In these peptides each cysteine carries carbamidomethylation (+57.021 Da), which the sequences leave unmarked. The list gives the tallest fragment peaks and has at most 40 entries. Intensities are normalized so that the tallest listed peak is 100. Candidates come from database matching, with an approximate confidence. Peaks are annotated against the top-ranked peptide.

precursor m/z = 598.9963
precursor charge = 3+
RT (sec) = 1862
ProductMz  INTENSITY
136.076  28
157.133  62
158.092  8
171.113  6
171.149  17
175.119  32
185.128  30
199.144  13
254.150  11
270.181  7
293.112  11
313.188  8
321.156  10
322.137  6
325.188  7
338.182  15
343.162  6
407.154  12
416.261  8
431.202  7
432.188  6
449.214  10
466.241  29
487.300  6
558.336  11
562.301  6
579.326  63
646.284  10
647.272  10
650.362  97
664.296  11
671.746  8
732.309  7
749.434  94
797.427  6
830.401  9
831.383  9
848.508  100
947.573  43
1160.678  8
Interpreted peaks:
mz,ion
175.12,y1 +R
338.18,y2 +Y
466.24,y3 +Q
579.33,y4 +I
650.36,y5 +A
749.43,y6 +V
947.57,y8 +VV
1160.68,y10 +NV
185.13,b2 +AL
158.09,y1-NH3
321.16,y2-NH3
449.21,y3-NH3
562.30,y4-NH3
254.15,b3-H2O
325.19,b4-H2O
830.40,b8-H2O
831.38,b8-NH3
157.13,a2
171.11,VA internal
171.15,VV-CO internal
199.14,VV internal
270.18,VVA internal
293.11,YE internal
313.19,NVV internal
322.14,SAY internal
343.16,ENV internal
407.15,YEN internal
136.08,Y immonium
Top hit: ALSAYENVVVVAIQYR
How sure: 99%
Alternatives: n/a
Formula: C82H131N21O24 | Theoretical neutral mass: 1793.9676 Da | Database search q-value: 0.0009 | Source protein: Carboxylesterase 1F (Ces1f, Q91WU0) | Position in protein: 156-171 | Precursor neutral mass: 1793.967 Da

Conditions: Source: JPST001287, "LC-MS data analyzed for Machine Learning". Source organism: Mus musculus. The proteins had been digested by trypsin. Which instrument? Q Exactive.